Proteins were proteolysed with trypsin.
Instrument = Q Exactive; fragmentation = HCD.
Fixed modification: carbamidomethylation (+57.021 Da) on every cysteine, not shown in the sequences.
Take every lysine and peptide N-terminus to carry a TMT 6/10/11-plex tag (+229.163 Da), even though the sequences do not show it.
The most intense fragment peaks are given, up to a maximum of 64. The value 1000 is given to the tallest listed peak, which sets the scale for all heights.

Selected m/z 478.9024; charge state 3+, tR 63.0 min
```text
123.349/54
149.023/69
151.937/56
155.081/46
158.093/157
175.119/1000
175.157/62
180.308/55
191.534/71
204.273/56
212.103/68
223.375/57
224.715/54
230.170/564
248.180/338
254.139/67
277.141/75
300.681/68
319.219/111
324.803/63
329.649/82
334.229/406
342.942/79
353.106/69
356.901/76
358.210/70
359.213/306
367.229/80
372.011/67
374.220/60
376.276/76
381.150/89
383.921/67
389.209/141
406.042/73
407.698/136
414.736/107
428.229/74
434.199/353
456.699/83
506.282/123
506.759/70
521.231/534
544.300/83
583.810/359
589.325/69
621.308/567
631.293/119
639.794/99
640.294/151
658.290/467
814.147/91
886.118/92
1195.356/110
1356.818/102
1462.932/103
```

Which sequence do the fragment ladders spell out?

The neutral mass is 1433.685 Da for the 3+ precursor at m/z 478.9024.

The y ions, taken from the C-terminus, build up from water plus a proton (19.018):
y1 175.119: +156.101 = R
y ion 434.199: +259.080 = maybe C(+57.02) + V, or M + Q; order not shown
y ion 521.231: +87.032 = S
y ion 658.290: +137.059 = H
From the last y ion to the whole peptide (MH+): 776.40 = residues not identified by this step

b series, N-terminal end first, starting from the mass of a proton (1.007):
b1 359.213: +358.206 = E with the terminal +229.16
b2 506.282: +147.069 = F
b3 621.308: +115.026 = D

Across the two ladders, b 621.308 to the complement of y 658.290: 156.10 = R

Result: EFDRHS[259.080 Da]R, incomplete where a mass is shown.

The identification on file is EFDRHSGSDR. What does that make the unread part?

259.080 Da is GSD, whose residues add up to 259.080.
The whole peptide comes to 1433.685 Da, against 1433.685 measured.

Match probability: 99%
Marked peaks: y1-NH3 (158.09); y1 (175.12); intact tag (230.17); y6^2+ (329.65); b1 (359.21); b4^2+ (389.21); y7^2+ (407.70); y4 (434.20); y8-NH3^2+ (456.70); b2 (506.28); y5 (521.23); b3 (621.31); y6 (658.29)